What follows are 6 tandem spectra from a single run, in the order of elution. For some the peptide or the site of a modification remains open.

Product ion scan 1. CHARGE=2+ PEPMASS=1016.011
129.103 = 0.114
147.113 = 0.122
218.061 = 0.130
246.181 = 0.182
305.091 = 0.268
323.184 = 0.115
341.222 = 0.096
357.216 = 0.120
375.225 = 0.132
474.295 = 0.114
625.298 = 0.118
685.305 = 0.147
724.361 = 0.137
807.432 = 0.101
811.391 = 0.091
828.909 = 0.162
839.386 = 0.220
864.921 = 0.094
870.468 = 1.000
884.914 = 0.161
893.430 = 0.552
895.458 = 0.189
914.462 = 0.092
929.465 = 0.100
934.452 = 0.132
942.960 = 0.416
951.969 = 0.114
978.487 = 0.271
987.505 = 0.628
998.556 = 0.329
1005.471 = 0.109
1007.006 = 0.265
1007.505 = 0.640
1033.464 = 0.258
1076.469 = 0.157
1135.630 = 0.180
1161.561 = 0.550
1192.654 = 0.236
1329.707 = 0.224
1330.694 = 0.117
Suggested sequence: C[Carbamidomethyl]GSLGNIHH[Carbamidomethyl]KPGGGQVEVK
Certainty: 0.70
Could also be: none of these - 0.30
Assignments:
ion	m/z
y1	147.113
y2	246.181
y3	375.225
y4	474.295
y9	870.468
y10	998.556
y11	1192.654
y12	1329.707
y15^2	807.432
b2	218.061
b3	305.091
b8	839.386
b9	1033.464
b10	1161.561
b16^2	828.909
b17^2	893.430
b18^2	942.960
y1-18	129.103
y3-18	357.216
b7-17	685.305
b17-17^2	884.914
b18-17^2	934.452
a8	811.391
a9	1005.471
parent-18^2	1007.006
parent-17^2	1007.505
internal H[Carbamidomethyl]K	323.184

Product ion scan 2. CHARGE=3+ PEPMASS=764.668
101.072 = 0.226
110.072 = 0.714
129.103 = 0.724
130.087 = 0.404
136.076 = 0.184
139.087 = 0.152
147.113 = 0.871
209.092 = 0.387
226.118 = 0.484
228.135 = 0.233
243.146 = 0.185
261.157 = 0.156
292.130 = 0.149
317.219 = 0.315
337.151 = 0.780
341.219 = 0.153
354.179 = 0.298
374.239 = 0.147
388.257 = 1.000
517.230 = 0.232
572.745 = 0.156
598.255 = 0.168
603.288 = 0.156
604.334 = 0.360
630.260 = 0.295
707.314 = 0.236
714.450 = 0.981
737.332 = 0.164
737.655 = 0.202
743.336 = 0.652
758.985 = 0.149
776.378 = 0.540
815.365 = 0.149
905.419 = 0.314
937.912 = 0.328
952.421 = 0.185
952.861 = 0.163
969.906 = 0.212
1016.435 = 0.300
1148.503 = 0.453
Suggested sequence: KD[Dehydrated]QGGYTM[Oxidation]HQDQEGDTDAGLK
Certainty: 0.90
Could also be: none in contention
Source protein: Microtubule-associated protein tau (MAPT, P10636)
Assignments:
ion	m/z
y1	147.113
y3	317.219
y4	388.257
y6	604.334
y8	776.378
y9	905.419
y11	1148.503
y13^2	707.314
y18^2	969.906
b2	226.118
b3	354.179
b9	1016.435
b10^2	572.745
b11^2	630.260
b17^2	952.861
y1-18	129.103
y1-17	130.087
y18-64^2	937.912
b2-17	209.092
b3-17	337.151
b8-64	815.365
b9-64	952.421
parent-64^3	743.336
parent-17^3	758.985
Imm-Q	101.072
Imm-H	110.072
Imm-Y	136.076

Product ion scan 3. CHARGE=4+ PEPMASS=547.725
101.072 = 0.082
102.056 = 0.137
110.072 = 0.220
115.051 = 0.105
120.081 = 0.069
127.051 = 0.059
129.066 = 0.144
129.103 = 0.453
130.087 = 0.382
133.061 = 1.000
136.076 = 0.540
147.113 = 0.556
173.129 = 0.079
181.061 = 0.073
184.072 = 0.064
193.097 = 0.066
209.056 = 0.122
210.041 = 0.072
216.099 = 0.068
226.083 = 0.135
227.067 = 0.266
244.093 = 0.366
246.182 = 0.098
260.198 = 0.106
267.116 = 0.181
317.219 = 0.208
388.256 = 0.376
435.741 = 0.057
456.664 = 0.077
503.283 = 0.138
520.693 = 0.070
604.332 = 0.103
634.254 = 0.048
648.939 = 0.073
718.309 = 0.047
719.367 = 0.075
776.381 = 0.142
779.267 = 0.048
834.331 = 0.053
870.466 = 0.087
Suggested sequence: no reliable match

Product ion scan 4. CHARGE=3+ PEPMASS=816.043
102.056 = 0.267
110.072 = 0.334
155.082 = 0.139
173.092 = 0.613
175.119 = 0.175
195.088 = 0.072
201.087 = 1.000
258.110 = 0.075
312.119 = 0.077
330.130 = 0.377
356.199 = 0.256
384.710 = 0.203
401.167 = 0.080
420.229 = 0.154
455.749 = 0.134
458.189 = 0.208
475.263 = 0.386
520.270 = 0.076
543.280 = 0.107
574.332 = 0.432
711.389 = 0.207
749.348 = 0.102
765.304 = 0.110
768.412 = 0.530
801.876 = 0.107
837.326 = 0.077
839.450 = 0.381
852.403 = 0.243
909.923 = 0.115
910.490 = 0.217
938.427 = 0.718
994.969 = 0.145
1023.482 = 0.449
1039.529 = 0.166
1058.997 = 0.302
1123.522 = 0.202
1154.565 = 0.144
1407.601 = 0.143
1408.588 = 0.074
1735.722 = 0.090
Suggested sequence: AEEAGIGDTPSLEDEAAGHVTQAR + a sodium ion in place of a proton (+21.982 Da) (site open)
Certainty: 0.90
Could also be: none in contention
Assignments:
ion	m/z
y1	175.119
y4	475.263
y5	574.332
y6	711.389
y6^2	356.199
y7	768.412
y7^2	384.710
y8	839.450
y8^2	420.229
y9	910.490
y9^2	455.749
y10	1039.529
y10^2	520.270
y11	1154.565
y17^2	909.923
y18^2	938.427
y19^2	994.969
y20^2	1023.482
y21^2	1058.997
y22^2	1123.522
y22^3	749.348
b2	201.087
b3	330.130
b4	401.167
b5	458.189
b8	765.304
b14	1407.601
b18	1735.722
b3-18	312.119
a2	173.092
internal GH	195.088
internal EAG	258.110
Imm-E	102.056
Imm-H	110.072

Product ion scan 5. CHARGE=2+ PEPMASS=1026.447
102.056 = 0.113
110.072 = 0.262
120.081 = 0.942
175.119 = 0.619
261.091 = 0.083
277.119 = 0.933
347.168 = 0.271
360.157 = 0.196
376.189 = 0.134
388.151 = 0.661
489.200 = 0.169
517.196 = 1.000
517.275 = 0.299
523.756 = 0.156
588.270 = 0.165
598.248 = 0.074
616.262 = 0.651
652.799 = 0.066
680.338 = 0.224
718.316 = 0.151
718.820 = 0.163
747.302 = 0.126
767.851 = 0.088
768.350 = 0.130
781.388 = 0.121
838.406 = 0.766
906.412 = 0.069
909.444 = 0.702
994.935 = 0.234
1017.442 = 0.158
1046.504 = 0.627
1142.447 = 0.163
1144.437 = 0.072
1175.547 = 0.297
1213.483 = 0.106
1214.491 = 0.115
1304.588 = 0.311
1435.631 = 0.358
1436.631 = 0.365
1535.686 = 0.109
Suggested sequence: QEFEVM[Oxidation]E[Dehydrated]DHAGTYGLGDR
Certainty: 0.20
Could also be: QEFEVM[Oxidation]ED[Dehydrated]HAGTYGLGDR - 0.20; none of these - 0.60
Localization is not certain.
Assignments (best match):
ion	m/z
y1	175.119
y3	347.168
y5	517.275
y6	680.338
y7	781.388
y8	838.406
y9	909.444
y10	1046.504
y10^2	523.756
b10	1214.491
b3-17	388.151
b4-17	517.196
b5-17	616.262
parent-18^2	1017.442
internal EF	277.119
internal FEV	376.189
Imm-E	102.056
Imm-H	110.072
Imm-F	120.081

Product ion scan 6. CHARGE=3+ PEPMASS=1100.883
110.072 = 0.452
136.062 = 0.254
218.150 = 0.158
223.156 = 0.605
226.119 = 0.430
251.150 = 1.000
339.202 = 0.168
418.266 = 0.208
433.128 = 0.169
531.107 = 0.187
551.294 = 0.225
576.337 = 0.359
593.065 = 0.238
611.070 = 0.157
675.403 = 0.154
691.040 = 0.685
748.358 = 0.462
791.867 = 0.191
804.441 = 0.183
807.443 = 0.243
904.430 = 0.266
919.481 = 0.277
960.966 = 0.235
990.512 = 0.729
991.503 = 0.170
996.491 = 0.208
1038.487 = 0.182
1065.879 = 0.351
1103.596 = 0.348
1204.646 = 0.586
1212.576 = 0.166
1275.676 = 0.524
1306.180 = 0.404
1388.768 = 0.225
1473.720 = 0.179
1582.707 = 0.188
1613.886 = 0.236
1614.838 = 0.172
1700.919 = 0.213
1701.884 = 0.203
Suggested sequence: HLSNVSSTGSIDM[Carbamidomethyl]VDSPQLATLADEVSASLAK
Certainty: 0.25
Could also be: HLSNVSSTGSID[Carbamidomethyl]MVDSPQLATLADEVSASLAK - 0.05; none of these - 0.70
Localization is not certain.
Assignments (best match):
ion	m/z
y2	218.150
y4	418.266
y6	576.337
y7	675.403
y8	804.441
y9	919.481
y10	990.512
y11	1103.596
y12	1204.646
y13	1275.676
y14	1388.768
y16	1613.886
y16^2	807.443
y17	1700.919
b2	251.150
b5	551.294
y29-17^2	1473.720
b15-18	1582.707
b15-18^2	791.867
a2	223.156
internal PQ	226.119
internal PQL	339.202
Imm-H	110.072

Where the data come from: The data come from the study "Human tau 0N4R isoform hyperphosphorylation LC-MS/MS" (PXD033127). This one is from Homo sapiens. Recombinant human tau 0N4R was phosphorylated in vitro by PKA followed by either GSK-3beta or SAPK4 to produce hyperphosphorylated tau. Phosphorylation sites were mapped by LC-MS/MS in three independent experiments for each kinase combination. Experimental condition: material: recombinant tau 0N4R protein; genotype: wild type tau; treatment: PKA then GSK-3beta phosphorylation. Protease: trypsin. Spectra from Q Exactive.